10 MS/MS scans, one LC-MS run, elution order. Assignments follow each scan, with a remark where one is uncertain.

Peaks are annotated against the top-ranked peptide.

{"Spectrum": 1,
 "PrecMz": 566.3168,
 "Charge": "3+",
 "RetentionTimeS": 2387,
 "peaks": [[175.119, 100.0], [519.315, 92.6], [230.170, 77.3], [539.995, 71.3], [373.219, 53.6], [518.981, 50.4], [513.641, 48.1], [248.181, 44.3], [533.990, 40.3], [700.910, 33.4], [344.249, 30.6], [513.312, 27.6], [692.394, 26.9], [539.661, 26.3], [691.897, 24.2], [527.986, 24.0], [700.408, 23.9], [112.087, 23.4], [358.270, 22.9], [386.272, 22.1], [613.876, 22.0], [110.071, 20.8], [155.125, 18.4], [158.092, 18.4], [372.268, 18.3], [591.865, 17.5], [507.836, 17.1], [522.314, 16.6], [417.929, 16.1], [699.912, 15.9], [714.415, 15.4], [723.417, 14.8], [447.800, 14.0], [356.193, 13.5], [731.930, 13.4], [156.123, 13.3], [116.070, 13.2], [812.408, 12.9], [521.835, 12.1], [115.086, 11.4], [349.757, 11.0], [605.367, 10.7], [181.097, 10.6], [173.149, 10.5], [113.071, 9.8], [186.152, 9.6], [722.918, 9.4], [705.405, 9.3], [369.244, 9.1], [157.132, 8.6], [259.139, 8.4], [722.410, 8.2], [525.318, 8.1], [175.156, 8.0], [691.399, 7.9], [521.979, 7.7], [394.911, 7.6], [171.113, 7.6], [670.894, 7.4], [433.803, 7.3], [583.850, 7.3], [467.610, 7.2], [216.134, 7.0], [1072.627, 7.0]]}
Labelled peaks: {"immonium R-NH3": 112.087, "y1-NH3": 158.092, "y1": 175.119, "intact tag": 230.170, "y2-NH3": 259.139, "y3-NH3": 356.193, "b2²⁺": 372.268, "y3": 373.219, "b1": 386.272, "b4-NH3²⁺": 447.800, "b5²⁺": 521.835, "b7-H3PO4²⁺": 613.876}
Peptide matches:
  [+229.1629]-RK[+229.1629]PAMTT[+79.9663]PTR (85%)
  [+229.1629]-RK[+229.1629]PAMT[+79.9663]TPTR (10%)
The fragments leave the site open.
Mods: a TMT 6/10/11-plex tag on the N-terminus, a TMT 6/10/11-plex tag on K2 and phosphorylation on T7 | Molecular formula: C64[13C]8H128N19[15N]2O21PS | Matched intensity: 28%

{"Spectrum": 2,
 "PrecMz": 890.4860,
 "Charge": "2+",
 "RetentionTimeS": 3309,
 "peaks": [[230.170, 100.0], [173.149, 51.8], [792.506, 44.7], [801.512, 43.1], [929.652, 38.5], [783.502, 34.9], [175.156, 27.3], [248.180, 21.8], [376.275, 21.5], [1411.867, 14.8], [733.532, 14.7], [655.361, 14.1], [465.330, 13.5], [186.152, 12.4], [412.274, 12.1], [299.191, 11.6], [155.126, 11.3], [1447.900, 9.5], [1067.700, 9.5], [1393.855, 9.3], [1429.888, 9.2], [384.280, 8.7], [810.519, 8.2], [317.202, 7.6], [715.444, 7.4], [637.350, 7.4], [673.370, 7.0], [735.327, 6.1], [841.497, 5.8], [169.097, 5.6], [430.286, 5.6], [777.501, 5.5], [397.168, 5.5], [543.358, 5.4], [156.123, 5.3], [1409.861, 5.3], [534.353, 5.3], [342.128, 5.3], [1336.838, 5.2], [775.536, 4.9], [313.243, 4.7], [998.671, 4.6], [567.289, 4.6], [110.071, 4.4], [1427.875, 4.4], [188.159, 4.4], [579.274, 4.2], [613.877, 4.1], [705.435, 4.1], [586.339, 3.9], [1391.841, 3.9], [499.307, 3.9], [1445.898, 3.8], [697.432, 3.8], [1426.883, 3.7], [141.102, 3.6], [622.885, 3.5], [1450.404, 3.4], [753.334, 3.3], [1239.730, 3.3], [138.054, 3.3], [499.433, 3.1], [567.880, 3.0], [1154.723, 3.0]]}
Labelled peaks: {"intact tag": 230.170, "y1": 376.275, "b1": 397.168, "b2-H3PO4": 412.274, "y4²⁺": 465.330, "b3-H3PO4": 499.307, "y6-H3PO4²⁺": 543.358, "b3-H2O": 579.274, "b4-H3PO4": 586.339, "y2": 733.532, "b5-H3PO4": 753.334, "p-H3PO4²⁺": 841.497, "y4": 929.652, "y5-H3PO4": 998.671}
Peptide matches:
  [+229.1629]-S[+79.9663]LSSS[+79.9663]PVK[+229.1629]K[+229.1629] (55%)
  [+229.1629]-SLS[+79.9663]SS[+79.9663]PVK[+229.1629]K[+229.1629] (40%)
The fragments leave the site open.

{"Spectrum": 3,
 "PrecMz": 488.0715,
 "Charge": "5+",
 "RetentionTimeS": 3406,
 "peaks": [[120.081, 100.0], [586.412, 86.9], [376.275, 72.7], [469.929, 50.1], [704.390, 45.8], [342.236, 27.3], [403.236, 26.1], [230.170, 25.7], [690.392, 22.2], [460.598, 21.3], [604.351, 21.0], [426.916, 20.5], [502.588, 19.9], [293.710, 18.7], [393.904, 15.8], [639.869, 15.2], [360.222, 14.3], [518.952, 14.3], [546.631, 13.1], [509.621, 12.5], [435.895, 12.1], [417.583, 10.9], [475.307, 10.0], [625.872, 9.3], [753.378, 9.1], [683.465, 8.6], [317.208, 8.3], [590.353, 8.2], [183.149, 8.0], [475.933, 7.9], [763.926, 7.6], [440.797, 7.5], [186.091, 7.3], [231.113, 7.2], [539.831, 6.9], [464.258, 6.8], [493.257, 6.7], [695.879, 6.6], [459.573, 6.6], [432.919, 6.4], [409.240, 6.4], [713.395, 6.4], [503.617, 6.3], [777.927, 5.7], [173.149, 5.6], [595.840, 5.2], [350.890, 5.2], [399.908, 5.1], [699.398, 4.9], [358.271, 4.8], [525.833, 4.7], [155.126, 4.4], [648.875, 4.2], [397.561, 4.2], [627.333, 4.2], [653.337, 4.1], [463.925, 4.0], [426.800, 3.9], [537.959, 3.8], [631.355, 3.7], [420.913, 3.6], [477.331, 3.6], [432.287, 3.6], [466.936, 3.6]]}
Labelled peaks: {"immonium F": 120.081, "intact tag": 230.170, "y3²⁺": 293.710, "y4²⁺": 342.236, "y1": 376.275, "b3-NH3²⁺": 432.287, "b6³⁺": 435.895, "b3²⁺": 440.797, "b7³⁺": 459.573, "b4-H3PO4²⁺": 475.307, "b8³⁺": 502.588, "b5-H3PO4²⁺": 539.831, "y3": 586.412, "b6-H3PO4²⁺": 604.351, "b7-H3PO4²⁺": 639.869, "b6²⁺": 653.337, "y4": 683.465, "b8-H3PO4²⁺": 704.390, "b8²⁺": 753.378, "b9-H3PO4²⁺": 777.927}
Peptide matches:
  [+229.1629]-RK[+229.1629]HS[+79.9663]EEAEFTPPLK[+229.1629] (99%)
Mods: a TMT 6/10/11-plex tag on the N-terminus, a TMT 6/10/11-plex tag on K2, phosphorylation on S4 and a TMT 6/10/11-plex tag on K14 | Molecular formula: C98[13C]12H178N24[15N]3O32P | Matched intensity: 55%

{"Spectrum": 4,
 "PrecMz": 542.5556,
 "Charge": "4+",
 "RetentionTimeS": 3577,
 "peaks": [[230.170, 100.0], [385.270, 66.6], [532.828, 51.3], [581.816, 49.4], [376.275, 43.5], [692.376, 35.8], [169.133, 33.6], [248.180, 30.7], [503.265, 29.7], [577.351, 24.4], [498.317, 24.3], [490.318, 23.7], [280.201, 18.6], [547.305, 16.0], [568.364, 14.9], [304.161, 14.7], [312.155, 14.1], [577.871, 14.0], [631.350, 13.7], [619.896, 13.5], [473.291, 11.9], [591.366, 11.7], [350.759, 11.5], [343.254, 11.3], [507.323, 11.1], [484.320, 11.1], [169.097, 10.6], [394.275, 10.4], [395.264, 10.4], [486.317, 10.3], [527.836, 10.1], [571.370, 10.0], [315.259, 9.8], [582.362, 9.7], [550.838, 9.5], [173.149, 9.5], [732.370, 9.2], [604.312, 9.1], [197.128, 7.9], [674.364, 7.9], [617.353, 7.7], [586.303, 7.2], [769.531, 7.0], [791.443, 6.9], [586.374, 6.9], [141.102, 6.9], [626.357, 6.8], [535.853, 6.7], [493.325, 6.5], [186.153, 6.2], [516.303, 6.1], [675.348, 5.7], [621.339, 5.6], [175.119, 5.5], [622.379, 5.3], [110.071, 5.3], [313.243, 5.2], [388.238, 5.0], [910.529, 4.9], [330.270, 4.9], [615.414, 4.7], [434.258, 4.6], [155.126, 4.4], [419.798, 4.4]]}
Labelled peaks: {"intact tag": 230.170, "internal PVD": 312.155, "a1": 315.259, "b1": 343.254, "b2²⁺": 350.759, "y1": 376.275, "b3-H3PO4²⁺": 385.270, "b3²⁺": 434.258, "y2-NH3": 473.291, "y2": 490.318, "b5-H3PO4²⁺": 498.317, "b5²⁺": 547.305, "y3": 577.351, "b6-H2O²⁺": 581.816, "b7-H3PO4²⁺": 591.366, "b7-H2O²⁺": 631.350, "y4-H2O": 674.364, "y4-NH3": 675.348, "y4": 692.376, "b3-H3PO4": 769.531, "y5": 791.443}
Peptide matches:
  [+229.1629]-IK[+229.1629]S[+79.9663]PESVPVDSNK[+229.1629] (99%)
Mods: a TMT 6/10/11-plex tag on the N-terminus, a TMT 6/10/11-plex tag on K2, phosphorylation on S3 and a TMT 6/10/11-plex tag on K13 | Molecular formula: C84[13C]12H163N19[15N]3O31P | Matched intensity: 51%

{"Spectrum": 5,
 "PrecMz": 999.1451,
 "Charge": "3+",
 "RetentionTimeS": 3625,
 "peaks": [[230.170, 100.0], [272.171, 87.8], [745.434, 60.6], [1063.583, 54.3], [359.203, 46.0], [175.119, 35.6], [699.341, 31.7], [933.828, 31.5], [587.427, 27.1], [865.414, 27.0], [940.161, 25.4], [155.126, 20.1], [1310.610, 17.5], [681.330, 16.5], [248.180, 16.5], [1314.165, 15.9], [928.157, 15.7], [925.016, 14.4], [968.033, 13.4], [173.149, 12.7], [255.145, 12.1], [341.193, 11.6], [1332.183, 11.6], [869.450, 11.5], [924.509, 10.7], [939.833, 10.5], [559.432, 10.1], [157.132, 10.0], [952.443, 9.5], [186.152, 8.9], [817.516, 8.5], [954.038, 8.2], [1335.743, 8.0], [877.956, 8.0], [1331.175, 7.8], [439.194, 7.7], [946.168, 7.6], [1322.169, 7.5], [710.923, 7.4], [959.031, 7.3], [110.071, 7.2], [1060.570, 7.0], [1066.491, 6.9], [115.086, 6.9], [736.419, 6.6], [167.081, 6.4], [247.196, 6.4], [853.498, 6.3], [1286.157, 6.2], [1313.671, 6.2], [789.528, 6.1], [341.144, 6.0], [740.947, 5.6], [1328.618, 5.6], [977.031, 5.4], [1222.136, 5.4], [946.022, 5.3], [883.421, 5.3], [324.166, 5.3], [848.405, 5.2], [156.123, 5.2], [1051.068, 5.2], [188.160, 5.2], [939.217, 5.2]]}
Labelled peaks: {"y1": 175.119, "intact tag": 230.170, "y2-NH3": 255.145, "y2": 272.171, "internal PQD": 341.144, "y3-H2O": 341.193, "y3": 359.203, "a1": 559.432, "b1": 587.427, "y6-H2O": 681.330, "y6": 699.341, "b6²⁺": 710.923, "b7-H3PO4²⁺": 745.434, "a3": 789.528, "b3": 817.516, "y8-H3PO4": 865.414, "b10-H3PO4²⁺": 924.509, "b10-H3PO4²⁺ isotope": 925.016, "y9-H3PO4": 952.443, "b11-H3PO4²⁺": 968.033, "b5": 1063.583, "y10-H3PO4": 1066.491, "y12-H3PO4": 1310.610}
Peptide matches:
  [+229.1629]-K[+229.1629]TEMDK[+229.1629]S[+79.9663]PFNSPS[+79.9663]PQDSPR (90%)
  [+229.1629]-K[+229.1629]TEMDK[+229.1629]S[+79.9663]PFNS[+79.9663]PSPQDSPR (5%)
The fragments leave the site open.
Mods: a TMT 6/10/11-plex tag on the N-terminus, a TMT 6/10/11-plex tag on K1, a TMT 6/10/11-plex tag on K6, phosphorylation on S7 and phosphorylation on S13 | Molecular formula: C114[13C]12H204N29[15N]3O45P2S | Matched intensity: 62%

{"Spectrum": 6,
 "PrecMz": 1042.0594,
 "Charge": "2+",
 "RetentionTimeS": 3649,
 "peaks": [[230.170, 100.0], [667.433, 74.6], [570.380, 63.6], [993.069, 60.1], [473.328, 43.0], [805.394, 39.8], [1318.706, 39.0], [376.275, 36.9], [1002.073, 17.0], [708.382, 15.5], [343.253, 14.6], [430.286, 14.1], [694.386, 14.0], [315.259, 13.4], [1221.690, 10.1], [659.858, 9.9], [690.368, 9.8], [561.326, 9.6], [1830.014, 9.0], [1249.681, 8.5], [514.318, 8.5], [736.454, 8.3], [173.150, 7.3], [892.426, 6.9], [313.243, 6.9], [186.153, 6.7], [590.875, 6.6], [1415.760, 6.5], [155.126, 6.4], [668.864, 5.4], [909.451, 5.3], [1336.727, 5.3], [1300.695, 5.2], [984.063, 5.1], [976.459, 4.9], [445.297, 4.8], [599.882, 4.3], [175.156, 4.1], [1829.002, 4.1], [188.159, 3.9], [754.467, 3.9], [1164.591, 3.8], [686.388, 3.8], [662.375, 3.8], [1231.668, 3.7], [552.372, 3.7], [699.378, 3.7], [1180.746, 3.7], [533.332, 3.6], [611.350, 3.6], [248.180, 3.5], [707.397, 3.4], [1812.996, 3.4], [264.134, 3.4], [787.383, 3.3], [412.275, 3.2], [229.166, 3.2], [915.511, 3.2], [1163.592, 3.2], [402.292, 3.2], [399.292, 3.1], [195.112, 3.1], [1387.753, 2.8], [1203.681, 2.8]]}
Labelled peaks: {"internal PP": 195.112, "intact tag": 230.170, "a1": 315.259, "b1": 343.253, "y1": 376.275, "a2": 402.292, "b2-H2O": 412.275, "b2": 430.286, "internal SK[+229.1629]": 445.297, "y2": 473.328, "a3": 533.332, "y3-H2O": 552.372, "b3": 561.326, "y3": 570.380, "y7-H3PO4²⁺": 590.875, "b8-H3PO4²⁺": 659.858, "a4": 662.375, "y4": 667.433, "b4": 690.368, "b9-H3PO4²⁺": 708.382, "y5-H3PO4": 736.454, "b5-H2O": 787.383, "b5": 805.394, "b6": 892.426, "p-H3PO4²⁺": 993.069, "y7-H3PO4": 1180.746, "a7": 1221.690, "b7-H2O": 1231.668, "b7": 1249.681, "b8-H3PO4": 1318.706, "b9-H3PO4": 1415.760}
Peptide matches:
  [+229.1629]-LSMEDSK[+229.1629]S[+79.9663]PPPK[+229.1629] (99%)
Mods: a TMT 6/10/11-plex tag on the N-terminus, a TMT 6/10/11-plex tag on K7, phosphorylation on S8 and a TMT 6/10/11-plex tag on K12 | Molecular formula: C80[13C]12H155N17[15N]3O29PS | Matched intensity: 78%

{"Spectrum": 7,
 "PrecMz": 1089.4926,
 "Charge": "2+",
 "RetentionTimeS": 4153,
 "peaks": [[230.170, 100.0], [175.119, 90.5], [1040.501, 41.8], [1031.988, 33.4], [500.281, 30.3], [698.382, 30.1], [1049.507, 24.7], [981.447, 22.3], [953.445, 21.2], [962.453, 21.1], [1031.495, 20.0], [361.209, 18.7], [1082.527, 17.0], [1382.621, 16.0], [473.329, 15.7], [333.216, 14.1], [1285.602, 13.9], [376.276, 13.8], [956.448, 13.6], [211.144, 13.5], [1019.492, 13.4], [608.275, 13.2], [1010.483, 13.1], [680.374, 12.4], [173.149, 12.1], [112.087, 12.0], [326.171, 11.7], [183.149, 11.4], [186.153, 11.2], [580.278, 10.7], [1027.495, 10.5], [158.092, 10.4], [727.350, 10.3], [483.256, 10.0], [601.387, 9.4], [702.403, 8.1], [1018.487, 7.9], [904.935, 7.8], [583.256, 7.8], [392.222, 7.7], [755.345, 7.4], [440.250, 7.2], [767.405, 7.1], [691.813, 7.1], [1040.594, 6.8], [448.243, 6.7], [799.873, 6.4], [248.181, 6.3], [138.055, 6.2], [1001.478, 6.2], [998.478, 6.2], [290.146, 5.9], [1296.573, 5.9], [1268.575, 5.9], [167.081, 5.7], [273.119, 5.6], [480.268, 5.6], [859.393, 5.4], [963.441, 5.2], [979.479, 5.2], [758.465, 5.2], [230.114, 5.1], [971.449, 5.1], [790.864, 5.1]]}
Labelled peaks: {"immonium R-NH3": 112.087, "y1-NH3": 158.092, "y1": 175.119, "internal PL-CO": 183.149, "internal PL": 211.144, "intact tag": 230.170, "y2-NH3": 273.119, "y2": 290.146, "internal PLD": 326.171, "a1": 333.216, "b1": 361.209, "b2": 448.243, "y4-NH3": 483.256, "y4": 500.281, "a3": 580.278, "b3": 608.275, "y6-H2O": 680.374, "b10-H3PO4²⁺": 691.813, "y6": 698.382, "a4": 727.350, "b4": 755.345, "y7-H3PO4": 767.405, "b12-H3PO4²⁺": 790.864, "b15-H3PO4²⁺": 953.445, "b6-NH3": 981.447, "b6": 998.478, "p-H3PO4²⁺": 1040.501, "y10-H3PO4": 1082.527, "b9-NH3": 1296.573, "b10-H3PO4": 1382.621}
Peptide matches:
  [+229.1629]-MSC[+57.0215]FSRPSMS[+79.9663]PTPLDR (98%)
Mods: a TMT 6/10/11-plex tag on the N-terminus, carbamidomethylation on C3 and phosphorylation on S10 | Molecular formula: C85[13C]4H146N24[15N]O30PS3 | Matched intensity: 62%

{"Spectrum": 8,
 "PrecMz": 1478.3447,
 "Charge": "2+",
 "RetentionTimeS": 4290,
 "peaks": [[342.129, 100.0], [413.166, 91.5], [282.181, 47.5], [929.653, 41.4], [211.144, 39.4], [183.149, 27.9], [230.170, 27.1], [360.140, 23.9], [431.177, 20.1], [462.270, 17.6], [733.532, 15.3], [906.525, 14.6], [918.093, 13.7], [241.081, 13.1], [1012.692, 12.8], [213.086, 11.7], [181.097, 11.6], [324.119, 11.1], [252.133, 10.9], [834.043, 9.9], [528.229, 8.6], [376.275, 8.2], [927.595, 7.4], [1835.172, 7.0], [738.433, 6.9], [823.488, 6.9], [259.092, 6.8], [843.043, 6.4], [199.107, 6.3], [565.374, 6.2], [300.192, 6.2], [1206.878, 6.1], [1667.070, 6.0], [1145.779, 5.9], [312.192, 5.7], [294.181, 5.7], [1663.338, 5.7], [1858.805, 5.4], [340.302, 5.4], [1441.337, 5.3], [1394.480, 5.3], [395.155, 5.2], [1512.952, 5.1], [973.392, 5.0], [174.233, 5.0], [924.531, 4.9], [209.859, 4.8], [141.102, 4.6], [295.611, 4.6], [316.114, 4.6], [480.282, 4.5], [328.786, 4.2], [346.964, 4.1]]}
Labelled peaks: {"internal PT-H2O": 181.097, "internal PL-CO": 183.149, "internal PT": 199.107, "internal PL": 211.144, "intact tag": 230.170, "b2-H2O": 241.081, "b2": 259.092, "internal APL": 282.181, "internal PTI-H2O": 294.181, "internal PTI": 312.192, "b3-H2O": 342.129, "b3": 360.140, "y1": 376.275, "b4-H2O": 413.166, "b4": 431.177, "internal PLAPT": 480.282, "b5": 528.229, "y2": 733.532, "internal PAPAEK[+229.1629]": 823.488, "y11-H3PO4²⁺": 918.093, "y4": 929.653, "y5-H3PO4": 1012.692, "y9-H3PO4": 1667.070, "y11-H3PO4": 1835.172}
Peptide matches:
  [+42.0106]-SETAPLAPTIPAPAEK[+229.1629]T[+79.9663]PVK[+229.1629]K[+229.1629] (99%)
Mods: acetylation on the N-terminus, a TMT 6/10/11-plex tag on K16, phosphorylation on T17, a TMT 6/10/11-plex tag on K20 and a TMT 6/10/11-plex tag on K21 | Molecular formula: C123[13C]12H227N27[15N]3O40P | Matched intensity: 73%

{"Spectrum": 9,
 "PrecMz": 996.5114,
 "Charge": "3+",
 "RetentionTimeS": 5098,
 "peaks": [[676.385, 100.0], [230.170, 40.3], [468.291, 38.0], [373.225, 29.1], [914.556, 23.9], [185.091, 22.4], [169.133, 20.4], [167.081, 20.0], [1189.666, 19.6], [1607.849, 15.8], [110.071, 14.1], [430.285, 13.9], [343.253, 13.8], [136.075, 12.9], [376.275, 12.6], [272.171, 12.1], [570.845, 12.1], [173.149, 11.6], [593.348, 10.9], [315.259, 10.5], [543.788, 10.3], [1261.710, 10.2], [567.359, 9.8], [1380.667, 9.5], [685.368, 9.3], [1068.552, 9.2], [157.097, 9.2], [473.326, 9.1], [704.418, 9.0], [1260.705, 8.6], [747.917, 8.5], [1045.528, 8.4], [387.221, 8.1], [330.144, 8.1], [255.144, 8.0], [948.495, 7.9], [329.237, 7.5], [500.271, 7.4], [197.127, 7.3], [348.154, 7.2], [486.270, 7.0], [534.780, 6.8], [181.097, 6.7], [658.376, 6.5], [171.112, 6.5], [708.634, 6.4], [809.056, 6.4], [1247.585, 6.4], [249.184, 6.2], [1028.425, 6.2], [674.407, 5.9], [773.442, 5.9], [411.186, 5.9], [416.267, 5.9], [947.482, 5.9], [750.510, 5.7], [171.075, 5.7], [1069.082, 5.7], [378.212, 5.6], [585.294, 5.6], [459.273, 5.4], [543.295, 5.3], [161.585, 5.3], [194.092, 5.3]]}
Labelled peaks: {"immonium H": 110.071, "immonium Y": 136.075, "internal SP-CO": 157.097, "internal SP-H2O": 167.081, "internal PV-CO": 169.133, "internal SP": 185.091, "internal PV": 197.127, "intact tag": 230.170, "y2-NH3": 255.144, "y2": 272.171, "a1": 315.259, "internal PSY-H2O": 330.144, "b1": 343.253, "internal PSY": 348.154, "internal PPES": 411.186, "b2": 430.285, "y4": 468.291, "y5": 567.359, "b3": 593.348, "b4-H3PO4": 676.385, "y6": 704.418, "b5-H3PO4": 773.442, "y8": 914.556, "y11": 1189.666, "y12": 1260.705, "y12 isotope": 1261.710, "b10": 1380.667, "y15": 1607.849}
Peptide matches:
  [+229.1629]-ISYT[+79.9663]PPESPVPSYASSTPLHVPVPR (98%)
Mods: a TMT 6/10/11-plex tag on the N-terminus and phosphorylation on T4 | Molecular formula: C131[13C]4H209N31[15N]O42P | Matched intensity: 63%

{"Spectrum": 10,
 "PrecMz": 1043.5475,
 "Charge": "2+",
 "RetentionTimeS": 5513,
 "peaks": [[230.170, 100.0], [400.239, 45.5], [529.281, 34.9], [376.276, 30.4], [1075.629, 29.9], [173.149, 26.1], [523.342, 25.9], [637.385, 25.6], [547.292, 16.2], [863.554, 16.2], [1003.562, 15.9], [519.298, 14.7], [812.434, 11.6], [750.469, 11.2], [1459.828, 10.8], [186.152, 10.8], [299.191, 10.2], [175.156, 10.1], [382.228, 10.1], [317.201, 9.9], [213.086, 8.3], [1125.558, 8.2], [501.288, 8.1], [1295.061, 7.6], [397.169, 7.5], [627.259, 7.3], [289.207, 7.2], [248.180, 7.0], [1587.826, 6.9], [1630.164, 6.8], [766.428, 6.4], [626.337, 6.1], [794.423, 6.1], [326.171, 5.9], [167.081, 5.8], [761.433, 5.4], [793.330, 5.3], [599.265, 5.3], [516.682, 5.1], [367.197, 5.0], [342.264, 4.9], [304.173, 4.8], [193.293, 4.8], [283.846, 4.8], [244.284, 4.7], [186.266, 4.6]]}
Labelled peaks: {"internal PD": 213.086, "intact tag": 230.170, "a1": 289.207, "b1": 317.201, "internal PDL": 326.171, "y1": 376.276, "b2-H3PO4": 400.239, "y2": 523.342, "b3-H3PO4": 529.281, "a3": 599.265, "b4-H3PO4": 626.337, "b3": 627.259, "y3": 637.385, "y4": 750.469, "b5-H2O": 793.330, "b6-H3PO4": 812.434, "y5": 863.554, "y7": 1075.629, "b9-H3PO4": 1125.558, "y11": 1459.828}
Peptide matches:
  [+229.1629]-ST[+79.9663]EPSVTPDLLNFK[+229.1629] (55%)
  [+229.1629]-S[+79.9663]TEPSVTPDLLNFK[+229.1629] (45%)
The fragments leave the site open.

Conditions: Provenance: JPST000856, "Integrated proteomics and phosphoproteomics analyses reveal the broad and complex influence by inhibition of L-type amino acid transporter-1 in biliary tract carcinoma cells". The biological source of the sample is Homo sapiens. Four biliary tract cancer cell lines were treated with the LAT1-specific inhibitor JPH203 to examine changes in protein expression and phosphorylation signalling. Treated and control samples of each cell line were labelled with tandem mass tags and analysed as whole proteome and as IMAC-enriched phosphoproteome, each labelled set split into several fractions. The sample: strain: HuCCT1; material: biliary tract cancer cells; extract: IMAC phosphopeptide enrichment. Proteins were proteolysed with trypsin. Instrument: Q Exactive.